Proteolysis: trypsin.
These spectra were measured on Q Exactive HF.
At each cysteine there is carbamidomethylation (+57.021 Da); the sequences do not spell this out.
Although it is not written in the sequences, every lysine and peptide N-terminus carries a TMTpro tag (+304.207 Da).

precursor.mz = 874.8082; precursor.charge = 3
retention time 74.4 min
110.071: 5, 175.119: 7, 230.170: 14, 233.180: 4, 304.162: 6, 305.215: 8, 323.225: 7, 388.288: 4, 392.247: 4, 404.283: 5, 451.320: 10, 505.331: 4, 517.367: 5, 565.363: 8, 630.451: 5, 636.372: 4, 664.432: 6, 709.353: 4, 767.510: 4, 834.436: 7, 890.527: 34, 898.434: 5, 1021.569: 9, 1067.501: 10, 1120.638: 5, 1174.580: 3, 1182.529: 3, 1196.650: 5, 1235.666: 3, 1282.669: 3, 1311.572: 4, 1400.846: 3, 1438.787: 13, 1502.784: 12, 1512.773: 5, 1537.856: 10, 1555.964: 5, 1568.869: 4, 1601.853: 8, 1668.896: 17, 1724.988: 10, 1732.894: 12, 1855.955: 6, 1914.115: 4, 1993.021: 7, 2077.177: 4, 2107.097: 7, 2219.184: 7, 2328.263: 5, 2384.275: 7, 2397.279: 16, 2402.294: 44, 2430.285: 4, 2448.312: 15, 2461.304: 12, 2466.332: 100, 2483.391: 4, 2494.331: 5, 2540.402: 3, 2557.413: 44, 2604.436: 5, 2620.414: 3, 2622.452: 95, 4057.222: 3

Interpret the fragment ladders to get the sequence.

The 3+ precursor ion, m/z 874.8082, has neutral mass 2621.403 Da.

From a start of water plus a proton (19.018), the y ions read from the C-terminal end:
y1 451.320: +432.302 = K(+304.21)
y2 565.363: +114.043 = N
y3 664.432: +99.069 = V
y5 890.527: +226.095 = a gap that could be E + P
y6 1021.569: +131.042 = M
y7 1120.638: +99.069 = V
y8 1235.666: +115.028 = D
y10 1724.988: +489.322 = a gap that could be G + K(+304.21)
Step from the final y ion to the whole peptide (MH+): 897.42 = unidentified residues

b ladder as read from the N-terminus, with a proton (1.007) as the base:
b1 392.247: +391.240 = S with the terminal +304.21
b2 505.331: +113.084 = L/I
b3 636.372: +131.041 = M
b5 898.434: +262.062 = a gap that could be D + M(+15.99), or M + M
b? 1502.784: +604.350 = unidentified residues
b? 1601.853: +99.069 = V
b? 1732.894: +131.041 = M

That gives SLM<262.062><489.322>DVM<226.095>VNK; these steps do not settle the rest. Each L may be isoleucine.

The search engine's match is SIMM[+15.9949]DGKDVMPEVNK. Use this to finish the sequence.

262.062: M[+15.9949]D, 262.062 by calculation
489.322: GK[+304.2071], 489.324 by calculation
226.095: PE, 226.095 by calculation
The whole peptide comes to 2621.405 Da, against 2621.403 measured.

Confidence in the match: firm, 98%
Fragment assignments:
451.32,y1+
565.36,y2+
664.43,y3+
890.53,y5+
1021.57,y6+
1120.64,y7+
1235.67,y8+
1724.99,y10+
392.25,b1+
505.33,b2+
636.37,b3+
898.43,b5+
1502.78,b8+
1601.85,b9+
1732.89,b10+
834.44,b5-CH4SO+
1438.79,b8-CH4SO+
1537.86,b9-CH4SO+
1668.90,b10-CH4SO+
305.22,cleaved tag